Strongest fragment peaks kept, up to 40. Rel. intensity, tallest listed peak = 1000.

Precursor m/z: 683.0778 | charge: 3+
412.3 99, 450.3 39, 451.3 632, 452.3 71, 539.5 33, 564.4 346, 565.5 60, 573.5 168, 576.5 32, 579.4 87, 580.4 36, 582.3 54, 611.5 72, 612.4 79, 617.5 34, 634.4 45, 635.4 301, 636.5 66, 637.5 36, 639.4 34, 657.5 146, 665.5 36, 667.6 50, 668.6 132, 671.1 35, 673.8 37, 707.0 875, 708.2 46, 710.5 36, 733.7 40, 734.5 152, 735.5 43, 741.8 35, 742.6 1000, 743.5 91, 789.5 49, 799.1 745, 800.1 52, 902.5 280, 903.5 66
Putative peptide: [TMTpro]-AQLGDLPWQVAIK[TMTpro], almost certain
Mods: a TMTpro tag on the N-terminus and a TMTpro tag on K13; Formula: C83[13C]14H157N19[15N]4O24; Calculated monoisotopic mass: 2046.2123 Da; Mass error: -0.4 ppm; Bond coverage: 6 of 12; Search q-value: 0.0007; Source protein: Complement factor I (CFI, P05156); Location: 346-358; Protein's organism: Homo sapiens; Residues the ladder does not order: A1-D5, P7-Q9
Peaks accounted for: y1 at 451.3, y2 at 564.4, y3 at 635.4, y4 at 734.5, y7 2+ at 573.5, b5 at 789.5, b6 at 902.5, b10 2+ at 707.0, b11 2+ at 742.6, b12 2+ at 799.1, b9 2+ or b4-NH3 at 657.5, y1 iso1 at 452.3, y2 iso1 at 565.5, y3 iso1 at 636.5, y4 iso1 at 735.5, b6 iso1 at 903.5

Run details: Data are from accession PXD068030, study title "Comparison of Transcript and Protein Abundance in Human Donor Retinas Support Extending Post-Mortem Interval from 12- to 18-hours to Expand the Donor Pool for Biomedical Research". The biological material was derived from Homo sapiens. Recorded for this sample: material: retina (macular punch inferior to fovea); mixed in multiplex: post-mortem interval 12 h and 18 h, 7 donors; fraction: high pH fraction 32% acetonitrile. Digestion: trypsin. Recorded with CID fragmentation (instrument: Orbitrap Eclipse). Fragment tolerance: 0.5 m/z.